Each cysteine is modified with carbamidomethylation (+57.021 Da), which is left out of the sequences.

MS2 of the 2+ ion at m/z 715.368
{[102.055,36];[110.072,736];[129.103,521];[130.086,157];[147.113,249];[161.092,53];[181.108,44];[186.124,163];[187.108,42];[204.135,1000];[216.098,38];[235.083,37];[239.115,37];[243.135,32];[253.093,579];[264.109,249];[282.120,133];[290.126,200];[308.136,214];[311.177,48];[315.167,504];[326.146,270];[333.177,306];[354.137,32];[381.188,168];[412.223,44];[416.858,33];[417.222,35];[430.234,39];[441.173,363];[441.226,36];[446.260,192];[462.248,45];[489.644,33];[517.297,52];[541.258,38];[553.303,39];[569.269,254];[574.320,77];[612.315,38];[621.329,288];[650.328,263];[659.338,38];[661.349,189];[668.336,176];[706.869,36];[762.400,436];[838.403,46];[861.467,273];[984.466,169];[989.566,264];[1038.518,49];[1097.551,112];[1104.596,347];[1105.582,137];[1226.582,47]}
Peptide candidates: {"STHDKVTSGALEGK": "high"}
Molecular formula: C59H100N18O23
Calculated monoisotopic mass: 1428.7209 Da
Matched intensity: 86%
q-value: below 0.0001
From protein: Mitochondrial outer membrane protein porin (B7H23.070, P07144)
Position in protein: 47-60
Precursor neutral mass: 1428.721 Da
Assignments: 102.055 (imm(E)) | 110.072 (imm(H)) | 129.103 (y1-H2O+) | 130.086 (y1-NH3+) | 147.113 (y1+) | 161.092 (a2+) | 186.124 (y2-H2O+) | 187.108 (y2-NH3+) | 204.135 (y2+) | 216.098 (internal-SGA) | 239.115 (internal-TH) | 243.135 (internal-LE) | 253.093 (internal-HD) | 308.136 (b3-H2O+) | 315.167 (y3-H2O+) | 326.146 (b3+) | 333.177 (y3+) | 381.188 (internal-HDK) | 441.173 (b4+) | 446.260 (y4+) | 517.297 (y5+) | 569.269 (b5+) | 574.320 (y6+) | 621.329 (y12++) | 650.328 (b6-H2O+) | 661.349 (y7+) | 668.336 (b6+) | 762.400 (y8+) | 838.403 (b8-H2O+) | 861.467 (y9+) | 984.466 (b10+) | 989.566 (y10+) | 1097.551 (b11+) | 1104.596 (y11+)

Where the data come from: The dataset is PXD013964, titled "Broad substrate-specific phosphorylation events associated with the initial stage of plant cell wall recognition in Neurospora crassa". The analysed material came from Neurospora crassa. Sample conditions: strain: FGSC 2489; genotype: wild type; medium: Vogel's salts, pre-grown on 2% sucrose; treatment: cellobiose; dose: 0.5%; time: 2 minute. The proteins were cleaved with trypsin. The mass spectrometer was Q Exactive.